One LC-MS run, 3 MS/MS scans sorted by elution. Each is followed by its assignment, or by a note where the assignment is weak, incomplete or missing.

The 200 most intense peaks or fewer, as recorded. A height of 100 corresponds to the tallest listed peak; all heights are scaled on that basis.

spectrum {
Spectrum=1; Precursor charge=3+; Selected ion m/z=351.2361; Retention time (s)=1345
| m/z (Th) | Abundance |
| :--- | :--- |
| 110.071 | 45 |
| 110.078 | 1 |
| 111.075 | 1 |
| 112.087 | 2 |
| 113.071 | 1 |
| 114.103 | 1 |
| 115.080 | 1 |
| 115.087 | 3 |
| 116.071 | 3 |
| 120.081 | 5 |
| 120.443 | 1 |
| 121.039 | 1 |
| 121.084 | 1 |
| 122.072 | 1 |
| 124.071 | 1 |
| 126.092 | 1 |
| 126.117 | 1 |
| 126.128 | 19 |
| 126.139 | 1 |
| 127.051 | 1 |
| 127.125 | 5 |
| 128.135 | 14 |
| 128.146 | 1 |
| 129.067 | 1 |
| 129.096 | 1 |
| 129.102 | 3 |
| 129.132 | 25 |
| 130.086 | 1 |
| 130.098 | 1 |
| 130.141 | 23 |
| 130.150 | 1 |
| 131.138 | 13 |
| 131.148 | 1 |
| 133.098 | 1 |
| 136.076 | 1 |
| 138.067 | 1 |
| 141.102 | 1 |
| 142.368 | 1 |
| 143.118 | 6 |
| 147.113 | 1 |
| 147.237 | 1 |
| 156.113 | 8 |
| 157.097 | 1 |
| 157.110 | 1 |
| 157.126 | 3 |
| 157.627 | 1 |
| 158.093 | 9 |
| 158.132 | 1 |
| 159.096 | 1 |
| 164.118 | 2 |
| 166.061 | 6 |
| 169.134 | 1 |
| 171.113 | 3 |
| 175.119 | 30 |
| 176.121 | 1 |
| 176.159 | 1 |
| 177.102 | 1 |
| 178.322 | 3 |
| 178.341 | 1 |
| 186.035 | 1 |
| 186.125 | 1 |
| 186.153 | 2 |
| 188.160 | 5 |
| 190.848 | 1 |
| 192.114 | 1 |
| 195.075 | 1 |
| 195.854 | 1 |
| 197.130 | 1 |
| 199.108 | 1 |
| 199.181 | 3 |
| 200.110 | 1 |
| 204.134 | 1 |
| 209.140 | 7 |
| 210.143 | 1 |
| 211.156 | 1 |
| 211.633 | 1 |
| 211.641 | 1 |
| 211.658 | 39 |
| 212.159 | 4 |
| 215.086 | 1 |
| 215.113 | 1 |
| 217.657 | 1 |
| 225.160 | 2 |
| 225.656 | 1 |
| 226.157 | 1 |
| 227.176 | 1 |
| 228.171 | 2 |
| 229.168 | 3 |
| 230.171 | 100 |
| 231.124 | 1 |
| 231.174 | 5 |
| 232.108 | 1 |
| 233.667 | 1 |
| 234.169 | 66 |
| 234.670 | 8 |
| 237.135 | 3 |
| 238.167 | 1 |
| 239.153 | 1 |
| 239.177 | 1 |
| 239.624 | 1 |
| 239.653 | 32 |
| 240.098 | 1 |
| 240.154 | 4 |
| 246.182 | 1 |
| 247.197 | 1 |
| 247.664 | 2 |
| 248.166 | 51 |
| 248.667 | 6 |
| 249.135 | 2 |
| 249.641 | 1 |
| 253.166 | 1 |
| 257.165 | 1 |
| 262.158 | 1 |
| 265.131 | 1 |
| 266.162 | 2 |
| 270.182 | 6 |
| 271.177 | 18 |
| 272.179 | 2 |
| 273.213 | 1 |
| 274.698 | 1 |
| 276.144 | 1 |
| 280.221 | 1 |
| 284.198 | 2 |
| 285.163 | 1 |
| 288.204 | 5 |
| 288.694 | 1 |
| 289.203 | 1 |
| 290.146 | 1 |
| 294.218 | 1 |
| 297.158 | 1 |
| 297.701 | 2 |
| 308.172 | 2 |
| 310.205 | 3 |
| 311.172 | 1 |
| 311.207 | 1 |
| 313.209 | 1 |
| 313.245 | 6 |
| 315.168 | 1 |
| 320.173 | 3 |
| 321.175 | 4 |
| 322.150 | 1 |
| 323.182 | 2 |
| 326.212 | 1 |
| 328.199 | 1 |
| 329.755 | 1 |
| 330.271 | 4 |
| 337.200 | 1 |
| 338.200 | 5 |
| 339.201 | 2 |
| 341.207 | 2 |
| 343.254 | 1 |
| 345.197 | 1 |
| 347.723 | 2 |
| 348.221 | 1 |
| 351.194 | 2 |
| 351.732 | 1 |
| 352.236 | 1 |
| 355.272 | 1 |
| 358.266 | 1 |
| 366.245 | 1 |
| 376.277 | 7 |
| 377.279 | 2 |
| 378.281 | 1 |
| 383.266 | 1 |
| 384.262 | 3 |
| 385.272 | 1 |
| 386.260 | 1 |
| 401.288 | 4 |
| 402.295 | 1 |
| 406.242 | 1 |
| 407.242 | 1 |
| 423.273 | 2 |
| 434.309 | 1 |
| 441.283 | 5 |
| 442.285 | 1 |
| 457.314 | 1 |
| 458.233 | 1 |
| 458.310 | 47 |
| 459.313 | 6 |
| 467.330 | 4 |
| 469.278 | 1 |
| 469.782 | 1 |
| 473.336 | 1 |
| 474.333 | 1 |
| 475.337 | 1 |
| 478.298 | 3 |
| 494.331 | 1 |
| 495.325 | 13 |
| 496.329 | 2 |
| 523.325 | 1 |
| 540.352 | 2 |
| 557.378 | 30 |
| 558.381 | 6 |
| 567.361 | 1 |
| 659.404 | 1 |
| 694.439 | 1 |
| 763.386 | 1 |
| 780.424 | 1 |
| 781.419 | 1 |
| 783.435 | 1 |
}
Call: K[TMT6plex]HVGLLR
Chance of being right: 55%
Other contenders: [TMT6plex]-KHVGLLR (prob. 40%)
Localization is not certain.
Identified fragments (first sequence): whole tag 230.171 | b2^2 248.166 | y4 458.310 | immonium H 110.071 | b2-NH3^2 239.653 | y5 557.378 | y1 175.119 | reporter 129.132 | reporter 130.141 | reporter 126.128 | y2-NH3 271.177 | reporter 128.135 | reporter 131.138 | b2 495.325 | y1-NH3 158.093 | int HV-CO 209.140 | y4 iso1 459.313 | int VGL 270.182 | b2^2 iso1 248.667 | y5 iso1 558.381 | int GL-CO 143.118 | reporter 127.125 | whole tag iso1 231.174 | y4-NH3 441.283 | y2 288.204 | a2 467.330 | b2-NH3^2 iso1 240.154 | a1 330.271 | y3 401.288 | b2-NH3 478.298 | int LL-CO 199.181 | int HV 237.135 | int GL 171.113 | int VG-CO 129.102 | y3-NH3 384.262 | y5-NH3 540.352 | b2 iso1 496.329 | b3^2 297.701 | y2-NH3 iso1 272.179 | y6^2 347.723 | immonium R-NH3 112.087 | int GLL 284.198 | y1 iso1 176.121 | int LL 227.176 | immonium H iso1 111.075 | b4^2 326.212 | y6 694.439 | int HVGL 407.242 | b3-H2O^2 288.694 | y1-H2O 157.110 | int VG 157.097 | y4-NH3 iso1 442.285 | reporter 131.148 | int VGLL 383.266 | y6^2 iso1 348.221 | int HV-CO iso1 210.143 | reporter 126.117 | y3 iso1 402.295 | y1-NH3 iso1 159.096

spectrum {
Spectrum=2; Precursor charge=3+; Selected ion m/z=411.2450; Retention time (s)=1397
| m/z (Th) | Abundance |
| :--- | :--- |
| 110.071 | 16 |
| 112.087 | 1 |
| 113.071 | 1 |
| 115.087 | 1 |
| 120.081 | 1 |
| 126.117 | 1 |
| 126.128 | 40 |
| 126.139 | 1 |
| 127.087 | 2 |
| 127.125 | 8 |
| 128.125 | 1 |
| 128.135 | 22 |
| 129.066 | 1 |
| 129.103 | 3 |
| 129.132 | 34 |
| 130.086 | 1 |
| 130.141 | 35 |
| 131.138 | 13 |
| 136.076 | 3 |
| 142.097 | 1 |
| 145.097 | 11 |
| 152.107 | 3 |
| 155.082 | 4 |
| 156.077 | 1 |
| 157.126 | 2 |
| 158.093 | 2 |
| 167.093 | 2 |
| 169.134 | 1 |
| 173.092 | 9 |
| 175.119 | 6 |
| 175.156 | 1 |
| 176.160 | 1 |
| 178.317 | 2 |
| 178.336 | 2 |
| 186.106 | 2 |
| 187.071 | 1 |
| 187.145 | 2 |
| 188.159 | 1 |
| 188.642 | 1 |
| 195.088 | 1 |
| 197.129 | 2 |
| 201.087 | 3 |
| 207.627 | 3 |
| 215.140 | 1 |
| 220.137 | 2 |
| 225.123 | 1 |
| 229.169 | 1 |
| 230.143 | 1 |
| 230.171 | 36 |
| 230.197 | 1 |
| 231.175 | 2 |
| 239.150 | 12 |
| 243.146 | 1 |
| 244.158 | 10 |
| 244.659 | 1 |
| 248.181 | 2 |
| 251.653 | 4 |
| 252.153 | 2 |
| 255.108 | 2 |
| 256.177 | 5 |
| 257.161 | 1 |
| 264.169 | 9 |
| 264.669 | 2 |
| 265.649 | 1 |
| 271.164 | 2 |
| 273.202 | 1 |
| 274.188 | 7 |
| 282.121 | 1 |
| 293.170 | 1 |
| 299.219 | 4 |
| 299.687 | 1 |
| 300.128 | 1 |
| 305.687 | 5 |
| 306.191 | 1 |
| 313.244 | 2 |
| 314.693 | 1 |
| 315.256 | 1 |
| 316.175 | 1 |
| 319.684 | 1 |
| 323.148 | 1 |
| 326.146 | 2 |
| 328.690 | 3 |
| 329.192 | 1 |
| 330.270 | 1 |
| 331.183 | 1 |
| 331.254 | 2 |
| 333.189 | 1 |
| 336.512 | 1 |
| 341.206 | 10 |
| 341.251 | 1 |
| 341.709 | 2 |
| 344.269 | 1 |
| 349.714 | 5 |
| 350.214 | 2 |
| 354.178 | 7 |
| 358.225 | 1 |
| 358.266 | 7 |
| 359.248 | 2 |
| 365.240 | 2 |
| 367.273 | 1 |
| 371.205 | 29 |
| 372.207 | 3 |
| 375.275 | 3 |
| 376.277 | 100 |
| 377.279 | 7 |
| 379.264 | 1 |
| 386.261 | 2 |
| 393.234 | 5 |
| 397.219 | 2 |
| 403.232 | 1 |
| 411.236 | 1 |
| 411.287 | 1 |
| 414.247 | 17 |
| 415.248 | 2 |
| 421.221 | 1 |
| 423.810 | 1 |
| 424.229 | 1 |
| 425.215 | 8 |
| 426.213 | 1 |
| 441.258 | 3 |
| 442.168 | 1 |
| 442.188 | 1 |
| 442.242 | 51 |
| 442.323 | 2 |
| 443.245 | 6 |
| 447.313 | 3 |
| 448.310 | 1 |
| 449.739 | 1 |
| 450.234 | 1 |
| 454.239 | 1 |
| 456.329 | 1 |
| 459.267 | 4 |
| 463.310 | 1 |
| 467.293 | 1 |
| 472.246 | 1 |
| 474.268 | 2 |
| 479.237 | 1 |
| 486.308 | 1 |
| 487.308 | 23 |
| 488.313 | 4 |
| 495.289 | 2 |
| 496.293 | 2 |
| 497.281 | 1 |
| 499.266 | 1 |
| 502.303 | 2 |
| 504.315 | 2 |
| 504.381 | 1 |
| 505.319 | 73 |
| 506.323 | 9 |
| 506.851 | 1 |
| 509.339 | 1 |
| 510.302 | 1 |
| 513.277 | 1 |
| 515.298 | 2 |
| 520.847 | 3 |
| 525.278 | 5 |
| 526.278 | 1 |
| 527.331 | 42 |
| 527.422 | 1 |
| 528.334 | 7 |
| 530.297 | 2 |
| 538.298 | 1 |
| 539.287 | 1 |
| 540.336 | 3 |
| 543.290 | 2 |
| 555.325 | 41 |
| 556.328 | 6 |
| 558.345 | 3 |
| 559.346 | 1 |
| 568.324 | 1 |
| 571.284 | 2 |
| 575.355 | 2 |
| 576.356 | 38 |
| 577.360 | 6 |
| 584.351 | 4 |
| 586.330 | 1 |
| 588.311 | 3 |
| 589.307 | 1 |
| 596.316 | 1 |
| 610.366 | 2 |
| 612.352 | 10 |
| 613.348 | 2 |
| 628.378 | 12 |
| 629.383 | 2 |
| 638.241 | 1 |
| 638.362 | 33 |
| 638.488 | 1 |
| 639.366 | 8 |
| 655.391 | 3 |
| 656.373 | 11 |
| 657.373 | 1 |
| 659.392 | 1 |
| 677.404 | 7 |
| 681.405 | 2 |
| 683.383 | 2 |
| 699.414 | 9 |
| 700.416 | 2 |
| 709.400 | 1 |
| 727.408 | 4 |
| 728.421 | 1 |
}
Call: VRDALTAEK[TMT6plex]
Chance of being right: 99%
Other contenders: nothing close
Identified fragments: y1 376.277 | y2 505.319 | b4 442.242 | a5 527.331 | b5 555.325 | reporter 126.128 | y3 576.356 | whole tag 230.171 | reporter 130.141 | reporter 129.132 | b6-H2O 638.362 | b3 371.205 | y2-H2O 487.308 | reporter 128.135 | a4 414.247 | reporter 131.138 | a6 628.378 | b2-NH3 239.150 | b6 656.373 | int TA-CO 145.097 | y2-H2O^2 244.158 | int TA 173.092 | a7 699.414 | y2 iso1 506.323 | reporter 127.125 | b4-NH3 425.215 | b6-H2O iso1 639.366 | y1-H2O 358.266 | y1 iso1 377.279 | a5 iso1 528.334 | b3-NH3 354.178 | y4 677.404 | b4 iso1 443.245 | b5 iso1 556.328 | y3 iso1 577.360 | b2 256.177 | int TA-H2O 155.082 | b7 727.408 | y2-H2O iso1 488.313 | y3-H2O 558.345 | b6^2 328.690 | b3 iso1 372.207 | int AE 201.087 | int LT-CO 187.145 | y1-NH3 359.248 | int LT-H2O 197.129 | a7 iso1 700.416 | a4 iso1 415.248 | whole tag iso1 231.175 | a6 iso1 629.383 | b3^2 186.106 | y4-H2O 659.392 | b5-NH3 538.298 | b2-NH3^2 120.081 | b6 iso1 657.373 | b6^2 iso1 329.192 | y2-H2O^2 iso1 244.659 | reporter 126.117 | int LT 215.140 | b4-H2O 424.229 | b7-H2O 709.400 | reporter 128.125 | b6-H2O^2 319.684 | y3-H2O iso1 559.346 | y1^2 188.642 | int DA 187.071 | immonium R-NH3 112.087

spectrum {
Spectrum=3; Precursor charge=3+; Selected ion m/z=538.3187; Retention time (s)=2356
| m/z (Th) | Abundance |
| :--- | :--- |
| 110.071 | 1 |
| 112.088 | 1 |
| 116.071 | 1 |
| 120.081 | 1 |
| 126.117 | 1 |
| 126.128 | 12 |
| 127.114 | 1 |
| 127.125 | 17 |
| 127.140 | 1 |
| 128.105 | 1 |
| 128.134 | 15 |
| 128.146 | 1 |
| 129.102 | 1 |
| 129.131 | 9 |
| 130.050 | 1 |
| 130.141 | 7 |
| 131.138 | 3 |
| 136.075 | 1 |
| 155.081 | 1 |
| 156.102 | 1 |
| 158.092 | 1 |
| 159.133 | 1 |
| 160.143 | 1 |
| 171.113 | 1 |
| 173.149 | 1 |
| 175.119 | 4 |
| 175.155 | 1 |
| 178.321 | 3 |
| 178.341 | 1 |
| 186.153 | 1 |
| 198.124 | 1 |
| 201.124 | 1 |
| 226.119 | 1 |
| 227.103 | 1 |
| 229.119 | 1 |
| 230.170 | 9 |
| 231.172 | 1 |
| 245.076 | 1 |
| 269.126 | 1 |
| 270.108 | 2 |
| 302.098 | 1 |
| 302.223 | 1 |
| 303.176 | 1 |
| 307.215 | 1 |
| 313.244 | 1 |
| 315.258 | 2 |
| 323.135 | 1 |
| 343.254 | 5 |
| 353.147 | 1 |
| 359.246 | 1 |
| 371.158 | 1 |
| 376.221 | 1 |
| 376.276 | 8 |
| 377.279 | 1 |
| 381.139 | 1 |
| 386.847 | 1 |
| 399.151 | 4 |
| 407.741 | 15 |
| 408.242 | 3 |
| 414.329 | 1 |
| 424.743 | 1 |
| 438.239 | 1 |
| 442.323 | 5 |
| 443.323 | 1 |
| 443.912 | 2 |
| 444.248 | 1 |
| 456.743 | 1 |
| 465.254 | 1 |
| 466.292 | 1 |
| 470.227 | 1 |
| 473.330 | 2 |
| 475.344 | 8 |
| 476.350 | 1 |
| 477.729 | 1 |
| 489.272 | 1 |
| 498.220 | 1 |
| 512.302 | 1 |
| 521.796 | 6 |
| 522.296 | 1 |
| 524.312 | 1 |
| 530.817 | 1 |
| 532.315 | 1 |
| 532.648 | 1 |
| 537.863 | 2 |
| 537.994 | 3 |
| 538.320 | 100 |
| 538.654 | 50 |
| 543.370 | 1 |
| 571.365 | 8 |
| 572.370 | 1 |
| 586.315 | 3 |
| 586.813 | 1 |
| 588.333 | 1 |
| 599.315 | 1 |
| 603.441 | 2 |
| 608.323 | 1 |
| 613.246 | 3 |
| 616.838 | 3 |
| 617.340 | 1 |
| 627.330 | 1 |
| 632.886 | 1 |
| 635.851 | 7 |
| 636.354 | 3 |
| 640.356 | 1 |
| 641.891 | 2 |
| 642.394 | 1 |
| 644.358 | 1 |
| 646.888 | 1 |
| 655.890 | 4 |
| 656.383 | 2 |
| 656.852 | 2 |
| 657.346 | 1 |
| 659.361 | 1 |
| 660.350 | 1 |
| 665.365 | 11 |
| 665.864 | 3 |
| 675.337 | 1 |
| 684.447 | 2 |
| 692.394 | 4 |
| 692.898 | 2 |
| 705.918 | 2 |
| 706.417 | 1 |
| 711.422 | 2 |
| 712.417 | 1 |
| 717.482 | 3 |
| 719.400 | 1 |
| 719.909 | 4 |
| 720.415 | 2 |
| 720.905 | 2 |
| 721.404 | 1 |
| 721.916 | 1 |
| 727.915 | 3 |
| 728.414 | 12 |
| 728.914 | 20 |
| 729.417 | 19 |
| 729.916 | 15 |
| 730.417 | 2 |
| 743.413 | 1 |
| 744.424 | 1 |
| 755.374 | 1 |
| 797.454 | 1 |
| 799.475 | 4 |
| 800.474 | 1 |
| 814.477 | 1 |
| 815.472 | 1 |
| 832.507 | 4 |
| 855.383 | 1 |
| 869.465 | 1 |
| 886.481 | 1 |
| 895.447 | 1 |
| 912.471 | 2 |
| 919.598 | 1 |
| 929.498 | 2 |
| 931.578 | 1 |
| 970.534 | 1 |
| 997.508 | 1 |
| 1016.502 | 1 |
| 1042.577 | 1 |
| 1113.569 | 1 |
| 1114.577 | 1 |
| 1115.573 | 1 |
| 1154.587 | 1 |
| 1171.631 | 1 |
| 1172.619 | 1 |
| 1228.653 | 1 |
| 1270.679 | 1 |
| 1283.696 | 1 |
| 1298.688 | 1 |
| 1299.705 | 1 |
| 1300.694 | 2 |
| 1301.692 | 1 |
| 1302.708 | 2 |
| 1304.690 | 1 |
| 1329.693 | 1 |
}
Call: [TMT6plex]-LVEIDN[Ammonia-loss]GK[TMT6plex]QR
Chance of being right: 60%
Other contenders: [TMT6plex]-LVEIDNGK[TMT6plex]Q[Ammonia-loss]R (prob. 10%)
Localization is not certain.
Identified fragments (first sequence): precursor^3 538.320 | precursor^3 iso1 538.654 | reporter 127.125 | reporter 128.134 | y5^2 407.741 | reporter 126.128 | whole tag 230.170 | reporter 129.131 | b3 571.365 | y9^2 635.851 | reporter 130.141 | y7^2 521.796 | b2 442.323 | b1 343.254 | b5 799.475 | y1 175.119 | b8^2 655.890 | y5^2 iso1 408.242 | reporter 131.138 | y9^2 iso1 636.354 | y8^2 586.315 | b4 684.447 | a1 315.258 | y6 929.498 | y6-NH3 912.471 | y8 1171.631 | y7 1042.577 | y7^2 iso1 522.296 | b3 iso1 572.370 | precursor-H2O^3 532.315 | precursor-H2O^3 iso1 532.648 | b5 iso1 800.474 | int N[Ammonia-loss]GK[TMT6plex] 512.302 | a3 543.370 | y6^2 465.254 | int DN[Ammonia-loss]GK[TMT6plex] 627.330 | y5-NH3 797.454 | y6-NH3^2 456.743 | b8-H2O^2 646.888 | y8^2 iso1 586.813 | y5 814.477 | y1-NH3 158.092 | a2 414.329 | y2 303.176 | immonium R-NH3 112.088 | b2 iso1 443.323 | whole tag iso1 231.172 | reporter 126.117

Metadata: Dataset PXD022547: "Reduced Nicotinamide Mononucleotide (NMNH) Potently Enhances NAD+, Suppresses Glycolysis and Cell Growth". Taxonomy: Homo sapiens. Experimental condition: material: cultured cells. Protease: trypsin. The instrument was Orbitrap Fusion Lumos, and the fragmentation method was HCD.